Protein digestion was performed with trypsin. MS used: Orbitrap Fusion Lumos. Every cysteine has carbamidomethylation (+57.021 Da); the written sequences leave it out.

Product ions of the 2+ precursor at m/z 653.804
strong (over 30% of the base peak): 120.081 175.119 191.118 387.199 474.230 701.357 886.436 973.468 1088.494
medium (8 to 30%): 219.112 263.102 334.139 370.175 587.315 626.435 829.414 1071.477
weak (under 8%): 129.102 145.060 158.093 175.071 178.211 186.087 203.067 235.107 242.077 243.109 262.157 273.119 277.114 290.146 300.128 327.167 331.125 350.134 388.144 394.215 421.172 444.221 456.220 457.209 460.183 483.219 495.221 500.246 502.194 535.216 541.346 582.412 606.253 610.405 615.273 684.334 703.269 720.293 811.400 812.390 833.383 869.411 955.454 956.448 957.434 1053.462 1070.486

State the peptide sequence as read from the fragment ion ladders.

The precursor m/z of 653.804 at charge 2+ translates to a neutral mass of 1305.593 Da.

y ladder, starting at 19.018 for water plus a proton, read from the C-terminus:
y1 175.119: +156.101 = R
y2 290.146: +115.027 = D
y3 387.199: +97.053 = P
y4 474.230: +87.031 = S
y5 587.315: +113.085 = L/I
y6 701.357: +114.042 = N
y7 829.414: +128.057 = Q
y8 886.436: +57.022 = G
y9 973.468: +87.032 = S
y10 1088.494: +115.026 = D
Between the last y ion and the whole peptide (MH+): 218.11 = a gap consistent with A + F

b series read N-terminus first; origin at a proton (1.007):
b2 219.112: +218.105 = a gap consistent with A + F
b3 334.139: +115.027 = D
b4 421.172: +87.033 = S
b6 606.253: +185.081 = a gap consistent with A + N, or G + Q
b7 720.293: +114.040 = N
b8 833.383: +113.090 = L/I

These singly charged ions give only part of the sequence: {218.105}DSGQNLSPDR. Read L as L or I.

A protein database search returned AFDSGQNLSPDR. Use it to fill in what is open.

218.105 = AF (calculated 218.106)
Whole peptide: calculated 1305.595 Da, measured 1305.593.

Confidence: high, 99%
Assignments:
- imm. F, 120.08
- int SG, 145.06
- y1-NH3, 158.09
- int DS-CO, 175.07
- y1, 175.12
- int GQ, 186.09
- a2, 191.12
- int DS, 203.07
- b2, 219.11
- int FD-CO, 235.11
- int QN, 243.11
- int FD, 263.10
- y2-NH3, 273.12
- y2, 290.15
- int GQN, 300.13
- b3, 334.14
- int FDS, 350.13
- y3-NH3, 370.18
- y3, 387.20
- int DSGQ, 388.14
- b4, 421.17
- y4-H2O, 456.22
- b5-H2O, 460.18
- y4, 474.23
- y5, 587.32
- b6, 606.25
- y6-NH3, 684.33
- y6, 701.36
- b7-NH3, 703.27
- b7, 720.29
- y7-H2O, 811.40
- y7-NH3, 812.39
- y7, 829.41
- b8, 833.38
- y8-NH3, 869.41
- y8, 886.44
- y9-H2O, 955.45
- y9-NH3, 956.45
- y9, 973.47
- y10-H2O, 1070.49
- y10-NH3, 1071.48
- y10, 1088.49